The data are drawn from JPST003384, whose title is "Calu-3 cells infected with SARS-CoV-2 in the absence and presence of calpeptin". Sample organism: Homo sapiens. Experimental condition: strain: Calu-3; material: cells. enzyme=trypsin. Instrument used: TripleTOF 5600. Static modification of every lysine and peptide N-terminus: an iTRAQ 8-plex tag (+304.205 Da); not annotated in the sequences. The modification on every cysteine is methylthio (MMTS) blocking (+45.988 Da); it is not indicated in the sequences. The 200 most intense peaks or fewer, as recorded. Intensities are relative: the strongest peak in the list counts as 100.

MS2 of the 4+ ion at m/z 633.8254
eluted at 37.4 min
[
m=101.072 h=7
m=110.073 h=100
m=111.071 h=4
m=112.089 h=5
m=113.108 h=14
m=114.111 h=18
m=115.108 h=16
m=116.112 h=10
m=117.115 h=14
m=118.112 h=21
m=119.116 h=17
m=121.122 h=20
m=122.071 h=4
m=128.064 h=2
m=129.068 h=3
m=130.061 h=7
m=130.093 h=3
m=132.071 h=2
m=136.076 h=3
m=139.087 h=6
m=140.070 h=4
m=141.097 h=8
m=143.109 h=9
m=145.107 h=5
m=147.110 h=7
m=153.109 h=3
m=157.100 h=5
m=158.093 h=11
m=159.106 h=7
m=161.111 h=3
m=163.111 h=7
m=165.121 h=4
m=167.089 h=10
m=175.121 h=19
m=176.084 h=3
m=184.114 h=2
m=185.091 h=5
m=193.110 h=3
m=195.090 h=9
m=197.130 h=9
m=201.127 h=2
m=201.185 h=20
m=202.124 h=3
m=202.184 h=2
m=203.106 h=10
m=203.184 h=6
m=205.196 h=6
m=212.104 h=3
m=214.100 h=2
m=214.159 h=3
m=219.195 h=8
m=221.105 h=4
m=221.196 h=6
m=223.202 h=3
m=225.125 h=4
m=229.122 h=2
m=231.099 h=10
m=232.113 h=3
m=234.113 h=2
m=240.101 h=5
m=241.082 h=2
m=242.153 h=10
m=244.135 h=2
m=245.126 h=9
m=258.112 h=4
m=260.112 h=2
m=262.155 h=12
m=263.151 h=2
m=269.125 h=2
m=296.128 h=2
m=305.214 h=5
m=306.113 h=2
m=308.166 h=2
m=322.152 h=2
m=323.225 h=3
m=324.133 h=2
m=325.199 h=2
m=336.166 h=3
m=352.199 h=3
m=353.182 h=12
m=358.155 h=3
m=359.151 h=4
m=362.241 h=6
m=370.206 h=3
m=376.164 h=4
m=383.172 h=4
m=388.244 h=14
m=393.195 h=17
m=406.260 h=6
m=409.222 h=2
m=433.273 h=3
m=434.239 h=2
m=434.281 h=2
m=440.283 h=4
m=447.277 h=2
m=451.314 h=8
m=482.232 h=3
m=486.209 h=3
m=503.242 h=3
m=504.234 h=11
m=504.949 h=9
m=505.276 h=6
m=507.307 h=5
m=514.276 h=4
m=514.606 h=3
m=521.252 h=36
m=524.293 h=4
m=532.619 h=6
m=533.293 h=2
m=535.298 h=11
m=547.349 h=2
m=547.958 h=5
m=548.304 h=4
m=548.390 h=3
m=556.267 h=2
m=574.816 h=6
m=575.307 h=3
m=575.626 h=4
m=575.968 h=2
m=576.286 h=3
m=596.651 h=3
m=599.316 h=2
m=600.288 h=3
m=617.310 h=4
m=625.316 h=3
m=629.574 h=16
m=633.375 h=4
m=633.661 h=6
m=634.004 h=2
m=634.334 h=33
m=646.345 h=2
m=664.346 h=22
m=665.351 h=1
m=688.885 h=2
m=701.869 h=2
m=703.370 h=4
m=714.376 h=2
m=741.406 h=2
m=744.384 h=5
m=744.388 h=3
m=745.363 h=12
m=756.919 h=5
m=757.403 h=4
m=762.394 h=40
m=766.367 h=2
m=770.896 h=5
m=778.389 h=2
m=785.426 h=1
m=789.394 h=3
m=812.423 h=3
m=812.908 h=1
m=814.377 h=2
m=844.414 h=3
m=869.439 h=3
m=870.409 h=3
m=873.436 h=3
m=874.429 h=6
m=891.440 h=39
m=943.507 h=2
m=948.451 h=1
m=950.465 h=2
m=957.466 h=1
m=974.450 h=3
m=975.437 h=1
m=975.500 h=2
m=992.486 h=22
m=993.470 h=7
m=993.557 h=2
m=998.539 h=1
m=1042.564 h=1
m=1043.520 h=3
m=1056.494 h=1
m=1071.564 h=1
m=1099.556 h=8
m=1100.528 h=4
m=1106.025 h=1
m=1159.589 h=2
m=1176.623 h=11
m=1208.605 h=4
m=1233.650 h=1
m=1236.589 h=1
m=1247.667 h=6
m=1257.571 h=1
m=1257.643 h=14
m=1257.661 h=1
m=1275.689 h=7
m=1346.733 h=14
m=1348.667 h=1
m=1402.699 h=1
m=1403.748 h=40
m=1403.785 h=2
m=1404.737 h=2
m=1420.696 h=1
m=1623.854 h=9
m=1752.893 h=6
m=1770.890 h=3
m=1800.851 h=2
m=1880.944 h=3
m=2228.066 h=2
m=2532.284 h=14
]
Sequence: TEELNREVAGHTEQLQMSR (0.99)
Elemental formula: C97[13C]7H174N33[15N]O37S
Error: +0.8 ppm
Matched intensity: 57%
Backbone bonds with an ion: 15 of 18
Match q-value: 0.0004
From protein: Keratin, type I cytoskeletal 19 (KRT19, P08727)
Residues: 275-293
Protein's organism: Homo sapiens
Precursor neutral mass: 2531.272 Da
Order not fixed by the main ion series: L4-R6, Q14-L15
Ions assigned: imm(Q) (101.072); imm(H) (110.073); imm(R-NH3) (112.089); tag reporter (113.108); tag reporter (114.111); tag reporter (115.108); tag reporter (116.112); tag reporter (117.115); tag reporter (118.112); tag reporter (119.116); tag reporter (121.122); internal AG (129.068); y1-NH3 (158.093); y1 (175.121); internal GH (195.090); internal TE (231.099); internal QL (242.153); y2-NH3 (245.126); y2 (262.155); tag ion (305.214); y3-NH3 (376.164); y3 (393.195); b1 (406.260); y4-H2O (503.242); y4-NH3 (504.234); a2 (507.307); b11^3 (514.276); b11^3 13C (514.606); y4 (521.252); b6^2 (524.293); b2 (535.298); b12^3 (547.958); y9-H2O^2 (556.267); y5-NH3 (617.310); precursor-NH3^4 (629.574); b3-H2O (646.345); b3 (664.346); b3 13C (665.351); y6-H2O (744.384); y6-NH3 (745.363); y6 (762.394); b11^2 (770.896); b12-H2O^2 (812.423); b12-NH3^2 (812.908); y15-H2O^2 (869.439); y7-H2O (873.436); y7-NH3 (874.429); y7 (891.440); y8 (992.486); b7-NH3 (1159.589); b7 (1176.623); b8-H2O (1257.661); b8 (1275.689); b9 (1346.733); b10 (1403.748); b12-H2O (1623.854); b13-H2O (1752.893); b13 (1770.890); b14-H2O (1880.944); precursor (2532.284)